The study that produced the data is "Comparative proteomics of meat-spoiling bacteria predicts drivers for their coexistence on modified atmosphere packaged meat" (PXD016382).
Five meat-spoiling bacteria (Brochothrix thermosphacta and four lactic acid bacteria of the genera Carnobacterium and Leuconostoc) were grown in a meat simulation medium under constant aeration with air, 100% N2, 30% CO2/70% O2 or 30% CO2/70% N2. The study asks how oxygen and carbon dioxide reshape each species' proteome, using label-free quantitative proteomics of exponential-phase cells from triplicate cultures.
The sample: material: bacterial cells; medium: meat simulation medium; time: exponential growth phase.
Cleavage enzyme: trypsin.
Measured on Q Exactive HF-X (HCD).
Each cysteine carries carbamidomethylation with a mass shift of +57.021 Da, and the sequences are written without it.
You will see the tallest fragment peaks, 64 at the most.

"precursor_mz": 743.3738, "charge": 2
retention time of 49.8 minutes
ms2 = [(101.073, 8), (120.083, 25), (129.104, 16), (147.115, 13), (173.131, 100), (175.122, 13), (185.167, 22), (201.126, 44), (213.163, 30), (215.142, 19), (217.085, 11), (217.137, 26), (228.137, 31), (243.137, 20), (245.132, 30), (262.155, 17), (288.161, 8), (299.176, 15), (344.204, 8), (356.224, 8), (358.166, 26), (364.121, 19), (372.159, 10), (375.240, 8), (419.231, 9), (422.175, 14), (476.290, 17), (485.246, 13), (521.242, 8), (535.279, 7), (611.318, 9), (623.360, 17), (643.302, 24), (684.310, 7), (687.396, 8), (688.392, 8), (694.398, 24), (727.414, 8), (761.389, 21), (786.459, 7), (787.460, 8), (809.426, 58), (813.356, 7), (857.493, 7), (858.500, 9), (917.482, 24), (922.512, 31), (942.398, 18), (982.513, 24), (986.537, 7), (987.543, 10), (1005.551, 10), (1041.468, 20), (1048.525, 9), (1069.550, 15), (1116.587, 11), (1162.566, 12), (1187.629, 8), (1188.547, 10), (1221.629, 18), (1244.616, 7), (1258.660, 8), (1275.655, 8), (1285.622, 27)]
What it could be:
1. TVSEM(ox)IDAFTISR (60%)
2. TVSEM(ox)IDAFTLSR (35%)
The I/L forms fit the peaks equally well.
Peak annotations, taking the likeliest candidate: y1 = 175.122; y2 = 262.155; y3 = 375.240; y4 = 476.290; y5 = 623.360; y6 = 694.398; y7 = 809.426; y8 = 922.512; y9 = 1069.550; y9^2 = 535.279; y11 = 1285.622; b2 = 201.126; b3 = 288.161; y9-CH4SO = 1005.551; y11-CH4SO = 1221.629; a2 = 173.131; int. SEM(ox) = 364.121; immonium F = 120.083
Likely also present: LNAAEEAVQEAAIR (2+), giving b2 = 228.137; b3 = 299.176; y7 = 786.459; y8 = 857.493; y9 = 986.537